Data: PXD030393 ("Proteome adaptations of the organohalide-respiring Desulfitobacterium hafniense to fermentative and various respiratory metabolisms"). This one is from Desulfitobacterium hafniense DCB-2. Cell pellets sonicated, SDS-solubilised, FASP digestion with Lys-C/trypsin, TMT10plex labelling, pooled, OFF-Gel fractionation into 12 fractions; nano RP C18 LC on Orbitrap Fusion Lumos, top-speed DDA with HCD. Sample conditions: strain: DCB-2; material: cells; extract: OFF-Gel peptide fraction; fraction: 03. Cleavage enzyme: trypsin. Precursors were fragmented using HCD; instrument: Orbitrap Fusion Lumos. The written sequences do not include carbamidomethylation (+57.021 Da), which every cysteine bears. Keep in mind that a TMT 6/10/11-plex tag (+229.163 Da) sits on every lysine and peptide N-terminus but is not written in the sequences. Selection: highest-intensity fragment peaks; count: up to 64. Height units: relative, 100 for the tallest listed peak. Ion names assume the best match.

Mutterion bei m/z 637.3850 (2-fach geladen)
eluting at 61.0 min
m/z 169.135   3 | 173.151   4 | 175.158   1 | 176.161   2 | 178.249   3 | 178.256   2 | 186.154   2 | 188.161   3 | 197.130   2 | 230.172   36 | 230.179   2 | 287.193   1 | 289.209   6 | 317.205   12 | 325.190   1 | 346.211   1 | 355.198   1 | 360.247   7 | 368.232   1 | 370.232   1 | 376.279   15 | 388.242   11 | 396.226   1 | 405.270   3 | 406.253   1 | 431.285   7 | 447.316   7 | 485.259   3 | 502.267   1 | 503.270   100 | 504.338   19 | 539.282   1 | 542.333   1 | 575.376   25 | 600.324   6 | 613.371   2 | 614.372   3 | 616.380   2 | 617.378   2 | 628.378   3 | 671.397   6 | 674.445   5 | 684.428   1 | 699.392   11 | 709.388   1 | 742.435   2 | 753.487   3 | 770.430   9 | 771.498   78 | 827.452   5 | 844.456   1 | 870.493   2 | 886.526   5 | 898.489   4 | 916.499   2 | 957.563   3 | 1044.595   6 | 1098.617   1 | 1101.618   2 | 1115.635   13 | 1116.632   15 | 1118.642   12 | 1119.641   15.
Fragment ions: 376.279 (y_1), 447.316 (y_2), 504.338 (y_3), 575.376 (y_4), 674.445 (y_5), 771.498 (y_6), 886.526 (y_7), 957.563 (y_8), 317.205 (b_1), 388.242 (b_2), 503.270 (b_3), 600.324 (b_4), 699.392 (b_5), 770.430 (b_6), 827.452 (b_7), 898.489 (b_8), 370.232 (b_2-18), 485.259 (b_3-18), 289.209 (a_1), 360.247 (a_2), 671.397 (a_5), 742.435 (a_6), 870.493 (a_8), 628.378 (p-18(2+)), 169.135 (internal PV-28), 197.130 (internal PV), 325.190 (internal PVAG), 396.226 (internal PVAGA), 230.172 (whole tag)
Leading candidate: SADPVAGAK [0.99]
PTMs: only the fixed ones
Elemental formula: C50[13C]8H98N12[15N]2O17
Theoretical neutral mass: 1272.7443 Da
Precursor error: +8.7 ppm
Explained intensity: 76%
From protein: Large ribosomal subunit protein uL10 (rplJ, B8G1V2)
Protein's organism: Desulfitobacterium hafniense
Neutral mass: 1272.755 Da
Specificity: one end was not made by the enzyme
Stretches of unproven order: none